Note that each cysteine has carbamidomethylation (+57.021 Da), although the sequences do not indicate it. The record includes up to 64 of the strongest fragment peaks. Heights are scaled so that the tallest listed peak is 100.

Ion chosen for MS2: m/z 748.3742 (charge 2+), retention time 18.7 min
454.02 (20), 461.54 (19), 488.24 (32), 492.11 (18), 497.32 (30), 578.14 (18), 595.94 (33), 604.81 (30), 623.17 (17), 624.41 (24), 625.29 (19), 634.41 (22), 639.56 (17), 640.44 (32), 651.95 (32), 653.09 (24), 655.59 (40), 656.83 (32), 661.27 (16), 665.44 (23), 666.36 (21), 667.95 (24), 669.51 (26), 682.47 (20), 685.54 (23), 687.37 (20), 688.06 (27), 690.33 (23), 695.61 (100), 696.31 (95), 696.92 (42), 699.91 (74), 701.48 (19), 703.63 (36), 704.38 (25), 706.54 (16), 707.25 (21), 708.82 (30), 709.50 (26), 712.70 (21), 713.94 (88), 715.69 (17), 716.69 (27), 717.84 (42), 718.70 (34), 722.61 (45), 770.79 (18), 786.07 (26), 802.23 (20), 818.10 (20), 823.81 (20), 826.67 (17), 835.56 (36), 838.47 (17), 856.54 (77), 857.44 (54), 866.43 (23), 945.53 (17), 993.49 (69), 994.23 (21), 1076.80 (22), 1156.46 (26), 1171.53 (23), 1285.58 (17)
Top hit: WTSQHSNTQTLGK[Label:13C(6)15N(2)] (tentative, 55%)
Precursor neutral mass: 1494.734 Da
Fragment matches:
mz,ion
655.59,y6
856.54,y8 +SN
993.49,y9 +H
497.32,y9^2
604.81,y11^2 +SQ
640.44,b5
1171.53,b10
709.50,b6-H2O
857.44,y8 13C

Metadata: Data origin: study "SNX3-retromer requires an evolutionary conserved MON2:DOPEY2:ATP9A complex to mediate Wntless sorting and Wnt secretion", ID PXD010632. Sample from Homo sapiens. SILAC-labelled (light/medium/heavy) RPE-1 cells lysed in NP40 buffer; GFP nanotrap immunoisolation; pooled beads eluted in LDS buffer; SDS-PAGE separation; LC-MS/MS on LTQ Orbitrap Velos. The sample: strain: RPE-1; material: cell lysate; extract: GFP nanotrap immunoprecipitation; silac channels: GFP (light), GFP-SNX3 (medium), GFP-SNX12 (heavy). Digested with trypsin. Instrument: LTQ Orbitrap Velos; fragmentation: CID. MS2 resolution: low (0.5 m/z tolerance).